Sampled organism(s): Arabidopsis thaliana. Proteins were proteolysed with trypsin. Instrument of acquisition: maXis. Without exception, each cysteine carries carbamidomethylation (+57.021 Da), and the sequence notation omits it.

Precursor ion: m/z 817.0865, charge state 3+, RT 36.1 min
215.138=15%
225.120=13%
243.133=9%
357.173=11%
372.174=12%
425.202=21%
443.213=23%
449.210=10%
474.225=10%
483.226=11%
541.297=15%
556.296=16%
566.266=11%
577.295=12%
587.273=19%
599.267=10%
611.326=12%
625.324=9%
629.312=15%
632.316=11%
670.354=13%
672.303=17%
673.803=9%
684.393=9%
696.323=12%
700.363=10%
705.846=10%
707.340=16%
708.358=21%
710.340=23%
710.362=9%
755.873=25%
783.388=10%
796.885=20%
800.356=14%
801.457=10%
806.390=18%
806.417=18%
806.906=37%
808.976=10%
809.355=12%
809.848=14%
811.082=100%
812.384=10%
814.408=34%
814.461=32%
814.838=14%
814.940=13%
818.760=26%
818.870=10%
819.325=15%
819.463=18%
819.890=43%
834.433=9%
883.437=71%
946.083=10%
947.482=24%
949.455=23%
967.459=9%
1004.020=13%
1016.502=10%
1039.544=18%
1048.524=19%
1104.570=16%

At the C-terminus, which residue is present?
Lysine (K).

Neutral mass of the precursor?
First m/z − 1.00728, then × 3: 2448.238 Da.

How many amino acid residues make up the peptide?
The peptide has 21 residues.

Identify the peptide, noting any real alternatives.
{"ELEAIKPLYESQVDKENQTSK": "99%"}

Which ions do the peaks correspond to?
215.138 (a(2)), 225.120 (b(2)-H2O), 243.133 (b(2)), 372.174 (b(3)), 425.202 (b(4)-H2O), 443.213 (b(4)), 556.296 (b(5)), 577.295 (y(5)), 632.316 (y(11)++), 684.393 (b(6)), 811.082 (parent-H2O+++), 834.433 (y(7)), 883.437 (y(15)++), 947.482 (y(16)++), 949.455 (y(8)), 1004.020 (y(17)++), 1039.544 (y(18)++), 1048.524 (y(9))

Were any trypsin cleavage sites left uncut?
Missed cleavage count: 1; located after K15.